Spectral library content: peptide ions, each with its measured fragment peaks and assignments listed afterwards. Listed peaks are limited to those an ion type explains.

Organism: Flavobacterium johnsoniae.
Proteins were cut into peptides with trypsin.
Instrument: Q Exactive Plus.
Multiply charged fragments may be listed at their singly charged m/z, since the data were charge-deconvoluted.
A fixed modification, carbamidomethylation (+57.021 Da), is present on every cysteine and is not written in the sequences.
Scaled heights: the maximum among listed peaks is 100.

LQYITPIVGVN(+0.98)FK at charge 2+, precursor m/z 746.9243
(225.122; 23) (b2-NH3);
(242.149; 100) (b2);
(294.179; 23) (y2);
(405.213; 31) (b3);
(409.206; 27) (y3);
(466.302; 8) (internal PIVGV);
(565.300; 23) (y5);
(581.328; 24) (internal PIVGVN(+0.98));
(664.365; 18) (y6);
(874.500; 58) (y8);
(975.546; 21) (y9);
(1251.703; 23) (y11)
Confidence: confident, 99%